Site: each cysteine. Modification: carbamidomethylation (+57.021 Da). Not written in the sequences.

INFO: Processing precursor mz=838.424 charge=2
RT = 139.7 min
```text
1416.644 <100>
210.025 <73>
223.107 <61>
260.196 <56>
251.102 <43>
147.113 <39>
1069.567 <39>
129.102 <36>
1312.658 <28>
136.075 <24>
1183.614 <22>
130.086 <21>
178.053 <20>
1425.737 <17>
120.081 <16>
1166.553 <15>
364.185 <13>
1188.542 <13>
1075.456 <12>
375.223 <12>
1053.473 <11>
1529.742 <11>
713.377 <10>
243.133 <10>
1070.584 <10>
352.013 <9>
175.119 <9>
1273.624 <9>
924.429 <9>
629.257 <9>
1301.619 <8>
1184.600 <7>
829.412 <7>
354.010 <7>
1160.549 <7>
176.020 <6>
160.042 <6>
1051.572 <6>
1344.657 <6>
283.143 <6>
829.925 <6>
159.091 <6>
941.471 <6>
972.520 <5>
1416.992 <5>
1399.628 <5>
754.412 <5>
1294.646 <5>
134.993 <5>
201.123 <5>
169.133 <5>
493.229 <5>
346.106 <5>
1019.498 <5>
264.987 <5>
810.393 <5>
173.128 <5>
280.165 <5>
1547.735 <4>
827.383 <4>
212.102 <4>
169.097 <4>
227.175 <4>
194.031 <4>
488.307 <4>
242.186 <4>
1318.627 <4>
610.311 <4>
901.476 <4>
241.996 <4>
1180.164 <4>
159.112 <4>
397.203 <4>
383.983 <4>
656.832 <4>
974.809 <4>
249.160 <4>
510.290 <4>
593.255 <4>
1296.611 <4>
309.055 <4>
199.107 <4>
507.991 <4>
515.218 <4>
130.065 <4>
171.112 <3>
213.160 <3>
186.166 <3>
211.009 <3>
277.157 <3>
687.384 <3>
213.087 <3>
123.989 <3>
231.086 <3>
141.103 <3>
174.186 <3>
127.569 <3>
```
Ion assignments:
ion	m/z
y1	147.11
y2	260.20
y3	397.20
y4	510.29
y6	754.41
y7	901.48
y8	972.52
y9	1069.57
y10	1183.61
y11	1312.66
y11(2+)	656.83
y12	1425.74
y12(2+)	713.38
b2	251.10
b3	364.19
b4	493.23
b9	1053.47
b10	1166.55
b12	1416.64
b13	1529.74
y1-18	129.10
y1-17	130.09
y2-18	242.19
y11-18	1294.65
b12-17	1399.63
a2	223.11
precursor-18(2+)	829.41
int. PA-28	141.10
int. PA	169.10
int. NP	212.10
int. LL	227.18
int. LE	243.13
int. YL-28	249.16
int. YL	277.16
imm F	120.08
imm Y	136.08
Best match: SYLENPAFMLLDLK, carrying a sodium ion in place of a proton (+21.982 Da) at an undetermined site (prob. 0.90)
Protein: Lipoamide acyltransferase component of branched-chain alpha-keto acid dehydrogenase complex, mitochondrial (Dbt, P53395)
Protein positions: 469-482

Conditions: Sample from Mus musculus. Recorded for this sample: material: embryonic stem cells; genotype: Usp7 knockout; treatment: anti-USP7 immunoprecipitation; extract: USP7 immunoprecipitate. Digestion enzyme: trypsin. The peptides were measured on Q Exactive Plus.